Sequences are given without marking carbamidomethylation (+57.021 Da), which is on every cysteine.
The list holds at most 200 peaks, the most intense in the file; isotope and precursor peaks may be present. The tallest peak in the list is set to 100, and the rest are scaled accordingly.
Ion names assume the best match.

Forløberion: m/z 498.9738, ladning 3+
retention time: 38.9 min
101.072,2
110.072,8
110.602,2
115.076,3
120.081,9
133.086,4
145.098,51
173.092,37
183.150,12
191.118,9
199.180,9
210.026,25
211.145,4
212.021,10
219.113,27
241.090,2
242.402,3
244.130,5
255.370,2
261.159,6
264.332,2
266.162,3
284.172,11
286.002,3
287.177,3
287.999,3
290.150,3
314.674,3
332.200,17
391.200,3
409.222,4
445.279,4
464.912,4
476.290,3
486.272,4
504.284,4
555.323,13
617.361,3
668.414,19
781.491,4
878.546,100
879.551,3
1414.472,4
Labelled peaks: imm H = 110.072, imm F = 120.081, a2 = 145.098, b2 = 173.092, internal-LP-CO = 183.150, internal-AF-CO = 191.118, internal-LP = 211.145, internal-AF = 219.113, b3 = 244.130, internal-FL = 261.159, y2-H2O = 266.162, y2 = 284.172, internal-AAF = 290.150, internal-AFL = 332.200, b4 = 391.200, internal-SALH = 409.222, internal-AFLL = 445.279, a5 = 476.290, b5-H2O = 486.272, b5 = 504.284, y5 = 555.323, b6 = 617.361, y6 = 668.414, y7 = 781.491, y8 = 878.546, y8 13C = 879.551
Peptide: TAAFLLPIISALHK (99%)
Modified residues: none | Precursor mass error: +1.7 ppm | Intensity explained: 81% | Protein: RNA helicase (ACA1_110090, L8HIH0) | Protein's organism: Acanthamoeba castellanii | Observed mass: 1493.900 Da

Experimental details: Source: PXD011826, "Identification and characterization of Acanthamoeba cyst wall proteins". Species of origin: Acanthamoeba castellanii str. Neff. Sample conditions: strain: Neff; material: purified mature cyst walls. The proteins had been digested by trypsin.